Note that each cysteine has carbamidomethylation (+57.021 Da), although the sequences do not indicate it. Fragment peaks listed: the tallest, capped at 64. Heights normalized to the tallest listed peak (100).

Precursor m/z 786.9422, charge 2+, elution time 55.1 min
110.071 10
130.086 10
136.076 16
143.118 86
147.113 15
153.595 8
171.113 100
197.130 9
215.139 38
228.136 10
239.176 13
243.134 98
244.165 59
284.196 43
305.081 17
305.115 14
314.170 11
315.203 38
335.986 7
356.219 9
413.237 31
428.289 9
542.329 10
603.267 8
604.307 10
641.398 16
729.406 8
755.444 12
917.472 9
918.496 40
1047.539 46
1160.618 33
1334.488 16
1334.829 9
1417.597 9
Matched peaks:
171.11: b2
243.13: int. LE
143.12: a2
244.17: y2
1047.54: y9
284.20: b3
918.50: y8
215.14: int. LE-CO
315.20: y3
1160.62: y10
413.24: b4
136.08: Y immonium
641.40: y6
147.11: y1
755.44: y7
130.09: y1-NH3
228.14: int. NL
542.33: y5
428.29: y4
356.22: int. LEL
Proposed sequence: AVLELEYNVNLAPK
Est. probability: 90%
Elemental formula: C72H117N17O22 | Monoisotopic mass: 1571.8559 Da | Error: +8.9 ppm | Bond coverage: 12 of 13 | From protein: Catechol dioxygenase (SMACR_00655, A0A8S8ZV27) | Protein positions: 278-291 | Taxon: Sordaria macrospora | Residues whose order the peaks leave open: A1-V2

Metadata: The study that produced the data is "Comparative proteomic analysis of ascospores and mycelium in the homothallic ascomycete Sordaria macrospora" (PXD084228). In terms of species, the sample is from Sordaria macrospora. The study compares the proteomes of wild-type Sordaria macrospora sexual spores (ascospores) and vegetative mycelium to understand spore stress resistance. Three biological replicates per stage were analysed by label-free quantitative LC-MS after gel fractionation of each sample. The sample: genotype: wild type; medium: SWG medium. Proteins were proteolysed with trypsin. Tandem mass spectra were obtained on Q Exactive HF by means of HCD fragmentation.